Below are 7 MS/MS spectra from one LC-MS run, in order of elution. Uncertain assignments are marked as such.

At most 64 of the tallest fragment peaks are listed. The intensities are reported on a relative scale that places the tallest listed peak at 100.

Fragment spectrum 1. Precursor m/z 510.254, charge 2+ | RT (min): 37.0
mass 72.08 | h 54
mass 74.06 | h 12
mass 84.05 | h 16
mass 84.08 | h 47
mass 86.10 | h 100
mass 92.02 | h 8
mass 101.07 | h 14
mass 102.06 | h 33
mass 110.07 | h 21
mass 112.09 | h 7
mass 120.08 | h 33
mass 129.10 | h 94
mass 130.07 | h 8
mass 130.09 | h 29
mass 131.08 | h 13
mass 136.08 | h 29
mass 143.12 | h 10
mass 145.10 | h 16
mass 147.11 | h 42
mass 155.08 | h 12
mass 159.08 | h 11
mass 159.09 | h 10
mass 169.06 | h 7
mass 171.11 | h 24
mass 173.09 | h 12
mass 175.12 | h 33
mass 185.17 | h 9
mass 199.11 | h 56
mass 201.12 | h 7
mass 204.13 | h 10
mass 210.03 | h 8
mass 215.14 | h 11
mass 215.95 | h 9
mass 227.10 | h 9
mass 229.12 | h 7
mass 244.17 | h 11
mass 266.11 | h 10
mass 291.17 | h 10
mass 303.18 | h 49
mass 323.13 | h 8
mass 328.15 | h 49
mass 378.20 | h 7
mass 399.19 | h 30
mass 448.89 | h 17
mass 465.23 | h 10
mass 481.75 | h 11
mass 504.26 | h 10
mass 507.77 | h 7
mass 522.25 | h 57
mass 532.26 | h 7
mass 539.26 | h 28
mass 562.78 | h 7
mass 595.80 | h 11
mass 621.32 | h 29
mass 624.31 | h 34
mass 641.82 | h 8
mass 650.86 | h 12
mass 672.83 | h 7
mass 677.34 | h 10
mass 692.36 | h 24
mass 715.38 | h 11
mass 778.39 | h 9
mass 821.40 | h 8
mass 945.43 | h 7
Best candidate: (fo)-AVEAVGSSSGK
How sure: very likely
Other possibilities: none
Intensity explained: 48% | Bond coverage: 9 of 10 | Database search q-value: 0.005 | Observed mass: 1018.493 Da
Peak identities: 147.11: y1; 204.13: y2; 291.17: y3; 378.20: y4; 465.23: y5; 522.25: y6; 621.32: y7; 692.36: y8; 821.40: y9; 199.11: b2; 328.15: b3; 399.19: b4; 129.10: y1-H2O; 130.09: y1-NH3; 171.11: a2; 72.08: Imm-V; 84.05: Imm-E-H2O; 84.08: Imm-K-NH3; 102.06: Imm-E

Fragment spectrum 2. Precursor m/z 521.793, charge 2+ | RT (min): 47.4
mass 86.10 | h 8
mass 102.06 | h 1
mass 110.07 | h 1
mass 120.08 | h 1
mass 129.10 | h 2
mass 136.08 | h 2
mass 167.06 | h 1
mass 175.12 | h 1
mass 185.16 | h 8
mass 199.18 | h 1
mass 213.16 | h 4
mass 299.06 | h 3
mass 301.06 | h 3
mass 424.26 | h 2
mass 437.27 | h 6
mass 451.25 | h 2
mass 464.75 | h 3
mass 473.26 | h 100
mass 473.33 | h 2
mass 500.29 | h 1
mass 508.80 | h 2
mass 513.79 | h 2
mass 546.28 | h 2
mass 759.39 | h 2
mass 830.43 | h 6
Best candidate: VLAGGVANRW
How sure: likely
Other possibilities: none
Observed mass: 1041.571 Da
Peak identities: 546.28: y4; 759.39: y7; 830.43: y8; 213.16: b2; 185.16: a2; 86.10: Imm-L/I

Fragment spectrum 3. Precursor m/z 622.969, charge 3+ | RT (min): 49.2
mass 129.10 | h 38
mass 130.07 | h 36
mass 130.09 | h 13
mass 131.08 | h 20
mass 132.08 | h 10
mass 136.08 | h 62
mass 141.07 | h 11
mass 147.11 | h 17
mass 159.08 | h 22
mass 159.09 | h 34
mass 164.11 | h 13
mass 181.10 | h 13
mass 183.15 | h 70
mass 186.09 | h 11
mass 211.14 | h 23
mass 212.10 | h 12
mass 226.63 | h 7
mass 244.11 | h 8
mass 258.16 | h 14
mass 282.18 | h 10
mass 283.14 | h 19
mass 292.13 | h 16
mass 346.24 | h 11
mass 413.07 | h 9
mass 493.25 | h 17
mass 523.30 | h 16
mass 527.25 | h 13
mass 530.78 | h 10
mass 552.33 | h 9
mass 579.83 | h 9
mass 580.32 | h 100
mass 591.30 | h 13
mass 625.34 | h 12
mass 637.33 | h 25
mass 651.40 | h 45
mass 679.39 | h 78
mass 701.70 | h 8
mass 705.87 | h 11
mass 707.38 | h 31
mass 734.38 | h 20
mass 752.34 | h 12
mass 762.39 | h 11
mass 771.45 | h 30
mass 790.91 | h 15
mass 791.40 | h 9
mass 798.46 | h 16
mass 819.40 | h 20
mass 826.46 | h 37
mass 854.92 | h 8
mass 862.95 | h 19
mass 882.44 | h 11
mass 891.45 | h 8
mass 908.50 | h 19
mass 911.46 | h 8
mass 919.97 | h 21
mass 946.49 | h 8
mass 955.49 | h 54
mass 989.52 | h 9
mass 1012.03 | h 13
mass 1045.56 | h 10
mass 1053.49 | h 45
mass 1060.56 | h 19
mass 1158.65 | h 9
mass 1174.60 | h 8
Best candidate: ASAGGN(deam)QVKPGFQMGGGFR
How sure: toss-up
Other possibilities: ASAGGNQ(deam)VKPGFQMGGGFR (long shot)
The doubt is over which residue is modified.
Observed mass: 1865.885 Da
Peak identities (first sequence): 493.25: y5; 1053.49: y10; 527.25: y10++; 591.30: y11++; 819.40: y16++; 854.92: y17++; 159.08: b2; 911.46: b10; 141.07: b2-H2O; 212.10: b3-H2O; 131.08: a2

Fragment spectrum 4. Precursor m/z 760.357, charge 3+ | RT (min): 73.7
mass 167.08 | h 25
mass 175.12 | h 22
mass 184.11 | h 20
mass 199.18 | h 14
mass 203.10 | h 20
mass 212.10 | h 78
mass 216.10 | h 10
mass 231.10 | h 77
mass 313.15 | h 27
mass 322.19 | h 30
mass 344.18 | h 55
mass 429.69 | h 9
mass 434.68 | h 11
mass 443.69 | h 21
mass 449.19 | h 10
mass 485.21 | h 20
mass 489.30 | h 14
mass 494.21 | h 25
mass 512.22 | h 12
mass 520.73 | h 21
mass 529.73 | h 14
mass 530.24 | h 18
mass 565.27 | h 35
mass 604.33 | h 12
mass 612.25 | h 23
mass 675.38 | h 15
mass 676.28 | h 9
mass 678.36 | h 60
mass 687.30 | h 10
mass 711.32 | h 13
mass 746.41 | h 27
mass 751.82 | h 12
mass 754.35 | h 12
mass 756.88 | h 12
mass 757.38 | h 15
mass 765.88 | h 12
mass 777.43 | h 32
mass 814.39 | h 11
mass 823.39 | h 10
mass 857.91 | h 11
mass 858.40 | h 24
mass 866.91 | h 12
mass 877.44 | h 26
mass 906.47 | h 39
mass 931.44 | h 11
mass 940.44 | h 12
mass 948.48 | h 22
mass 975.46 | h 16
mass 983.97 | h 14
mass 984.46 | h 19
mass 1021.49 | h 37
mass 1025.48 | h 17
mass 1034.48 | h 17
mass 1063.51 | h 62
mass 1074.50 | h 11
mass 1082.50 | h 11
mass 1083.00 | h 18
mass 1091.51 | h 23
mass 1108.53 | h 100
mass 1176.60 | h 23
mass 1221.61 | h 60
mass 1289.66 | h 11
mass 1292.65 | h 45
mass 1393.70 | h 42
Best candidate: PNTSFSN(deam)HTALSDEVLNEFR
How sure: near certain
Other possibilities: none
Intensity explained: 66% | Bond coverage: 18 of 19 | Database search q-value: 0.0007 | Observed mass: 2278.049 Da
Peak identities: 175.12: y1; 322.19: y2; 565.27: y4; 678.36: y5; 777.43: y6; 906.47: y7; 1021.49: y8; 1108.53: y9; 1221.61: y10; 1292.65: y11; 1393.70: y12; 765.88: y13++; 823.39: y14++; 866.91: y15++; 940.44: y16++; 983.97: y17++; 1034.48: y18++; 1091.51: y19++; 212.10: b2; 313.15: b3; 443.69: b8++; 494.21: b9++; 529.73: b10++; 687.30: b13++; 751.82: b14++; 857.91: b16++; 756.88: y13-H2O++; 757.38: y13-NH3++; 814.39: y14-H2O++; 858.40: y15-NH3++; 931.44: y16-H2O++; 1025.48: y18-H2O++; 1082.50: y19-H2O++; 1083.00: y19-NH3++; 434.68: b8-H2O++; 485.21: b9-H2O++; 520.73: b10-H2O++; 184.11: a2; 754.35: p-H2O+++; 216.10: internal-NT; 984.46: y17++ isotope

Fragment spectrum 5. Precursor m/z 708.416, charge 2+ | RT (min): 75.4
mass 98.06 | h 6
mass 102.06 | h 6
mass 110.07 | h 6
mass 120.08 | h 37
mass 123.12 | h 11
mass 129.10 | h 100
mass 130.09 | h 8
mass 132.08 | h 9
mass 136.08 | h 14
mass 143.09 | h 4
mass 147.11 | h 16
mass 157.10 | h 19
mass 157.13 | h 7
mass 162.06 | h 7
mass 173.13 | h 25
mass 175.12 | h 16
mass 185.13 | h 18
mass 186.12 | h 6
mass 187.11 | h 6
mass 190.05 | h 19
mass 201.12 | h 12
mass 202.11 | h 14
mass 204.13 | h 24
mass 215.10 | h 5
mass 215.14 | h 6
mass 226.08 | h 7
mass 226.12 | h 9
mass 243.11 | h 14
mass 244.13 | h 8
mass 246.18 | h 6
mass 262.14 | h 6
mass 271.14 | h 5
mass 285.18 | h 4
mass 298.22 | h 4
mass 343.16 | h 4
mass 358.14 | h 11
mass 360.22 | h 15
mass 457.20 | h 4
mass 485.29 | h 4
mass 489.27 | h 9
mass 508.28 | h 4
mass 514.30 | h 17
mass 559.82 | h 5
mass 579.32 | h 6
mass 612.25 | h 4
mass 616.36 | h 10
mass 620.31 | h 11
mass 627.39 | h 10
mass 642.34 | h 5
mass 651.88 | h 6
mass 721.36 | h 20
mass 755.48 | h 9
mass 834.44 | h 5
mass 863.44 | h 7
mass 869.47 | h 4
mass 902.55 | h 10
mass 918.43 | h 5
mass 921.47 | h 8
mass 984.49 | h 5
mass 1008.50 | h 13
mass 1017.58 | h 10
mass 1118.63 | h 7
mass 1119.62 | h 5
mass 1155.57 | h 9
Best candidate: LALTDFKLPIQ(deam)R
How sure: very likely
Other possibilities: none
Intensity explained: 23% | Bond coverage: 8 of 11 | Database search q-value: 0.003 | Observed mass: 1414.817 Da
Peak identities: 175.12: y1; 514.30: y4; 627.39: y5; 755.48: y6; 1017.58: y8; 1118.63: y9; 559.82: y9++; 616.36: y10++; 651.88: y11++; 185.13: b2; 298.22: b3; 902.55: b8; 157.13: a2; 120.08: Imm-F

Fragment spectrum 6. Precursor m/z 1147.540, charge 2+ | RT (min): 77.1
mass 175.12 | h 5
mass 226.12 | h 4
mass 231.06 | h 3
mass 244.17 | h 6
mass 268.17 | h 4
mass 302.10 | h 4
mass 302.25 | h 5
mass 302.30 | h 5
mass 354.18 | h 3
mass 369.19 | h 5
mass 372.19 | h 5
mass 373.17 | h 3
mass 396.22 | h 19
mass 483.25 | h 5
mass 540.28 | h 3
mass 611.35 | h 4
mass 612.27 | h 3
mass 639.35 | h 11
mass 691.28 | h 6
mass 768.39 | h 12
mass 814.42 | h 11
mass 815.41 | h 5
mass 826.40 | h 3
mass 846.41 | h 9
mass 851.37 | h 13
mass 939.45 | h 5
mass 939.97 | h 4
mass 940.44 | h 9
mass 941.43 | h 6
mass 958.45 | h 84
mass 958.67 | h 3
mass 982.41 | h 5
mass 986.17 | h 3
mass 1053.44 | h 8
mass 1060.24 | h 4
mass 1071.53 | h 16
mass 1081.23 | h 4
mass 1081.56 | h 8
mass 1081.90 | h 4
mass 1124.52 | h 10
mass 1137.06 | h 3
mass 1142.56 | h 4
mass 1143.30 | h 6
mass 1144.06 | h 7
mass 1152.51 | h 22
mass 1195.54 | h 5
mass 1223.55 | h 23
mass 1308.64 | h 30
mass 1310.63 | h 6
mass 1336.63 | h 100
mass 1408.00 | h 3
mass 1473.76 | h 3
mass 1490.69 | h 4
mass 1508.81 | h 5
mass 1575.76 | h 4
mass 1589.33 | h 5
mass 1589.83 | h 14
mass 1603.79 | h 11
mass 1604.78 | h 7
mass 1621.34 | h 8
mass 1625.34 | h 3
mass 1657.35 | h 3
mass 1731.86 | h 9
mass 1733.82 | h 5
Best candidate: GRGGSTGYDMAVALPGLQSGVEGD
How sure: very likely
Other possibilities: none
Intensity explained: 64% | Bond coverage: 9 of 23 | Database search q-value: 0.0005 | Observed mass: 2293.065 Da
Peak identities: 691.28: y7; 958.45: y10; 1071.53: y11; 1142.56: y12; 851.37: b9; 982.41: b10; 1053.44: b11; 1152.51: b12; 1223.55: b13; 612.27: b13++; 1336.63: b14; 1490.69: b16; 1603.79: b17; 1731.86: b18; 302.10: y3-H2O; 940.44: y10-H2O; 941.43: y10-NH3; 1308.64: a14; 268.17: internal-LPG; 372.19: internal-QSGV; 373.17: internal-SGVE; 396.22: internal-PGLQ; 483.25: internal-PGLQS; 540.28: internal-PGLQSG

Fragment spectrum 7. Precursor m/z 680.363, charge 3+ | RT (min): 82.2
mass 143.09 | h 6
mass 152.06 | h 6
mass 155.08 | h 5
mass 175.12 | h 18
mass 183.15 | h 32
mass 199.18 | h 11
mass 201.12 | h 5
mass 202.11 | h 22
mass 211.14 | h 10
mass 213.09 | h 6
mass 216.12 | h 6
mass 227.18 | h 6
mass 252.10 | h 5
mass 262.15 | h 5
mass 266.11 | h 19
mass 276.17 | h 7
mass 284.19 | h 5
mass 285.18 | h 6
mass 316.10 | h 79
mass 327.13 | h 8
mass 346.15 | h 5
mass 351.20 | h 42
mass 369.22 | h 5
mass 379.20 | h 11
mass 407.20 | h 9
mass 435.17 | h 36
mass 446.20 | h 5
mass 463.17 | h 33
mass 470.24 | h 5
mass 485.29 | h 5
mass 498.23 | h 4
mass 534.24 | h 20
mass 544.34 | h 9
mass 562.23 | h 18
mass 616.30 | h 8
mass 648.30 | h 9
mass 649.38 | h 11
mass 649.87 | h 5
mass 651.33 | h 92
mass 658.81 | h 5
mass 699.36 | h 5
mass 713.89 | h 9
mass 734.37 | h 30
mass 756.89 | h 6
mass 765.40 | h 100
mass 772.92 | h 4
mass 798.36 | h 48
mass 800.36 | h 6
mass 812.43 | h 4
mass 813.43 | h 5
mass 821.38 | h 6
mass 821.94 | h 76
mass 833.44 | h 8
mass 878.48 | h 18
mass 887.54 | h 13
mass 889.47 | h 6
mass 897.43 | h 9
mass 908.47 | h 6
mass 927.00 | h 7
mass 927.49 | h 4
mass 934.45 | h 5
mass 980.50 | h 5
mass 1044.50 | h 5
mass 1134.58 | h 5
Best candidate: EGPIICEVQQLLGDNRVR
How sure: very likely
Other possibilities: none
Intensity explained: 30% | Bond coverage: 8 of 17 | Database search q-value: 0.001 | Observed mass: 2038.067 Da
Peak identities: 175.12: y1; 544.34: y4; 649.38: y11++; 713.89: y12++; 765.40: y13++; 821.94: y14++; 878.48: y15++; 927.00: y16++; 699.36: y6-NH3; 812.43: y7-NH3; 756.89: y13-NH3++; 813.43: y14-NH3++; 266.11: b3-H2O; 379.20: b4-H2O

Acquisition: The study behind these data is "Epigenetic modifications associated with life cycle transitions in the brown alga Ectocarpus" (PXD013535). The sample derives from Ectocarpus siliculosus. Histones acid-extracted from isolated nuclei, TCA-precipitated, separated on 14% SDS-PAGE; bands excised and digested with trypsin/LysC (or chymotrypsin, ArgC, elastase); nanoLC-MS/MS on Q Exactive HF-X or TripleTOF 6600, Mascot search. The sample: strain: Ec32; material: histones from isolated nuclei; extract: acid-extracted histones, SDS-PAGE gel band, protease digest. The digest was prepared with trypsin. Instrument = Q Exactive HF-X; fragmentation = HCD.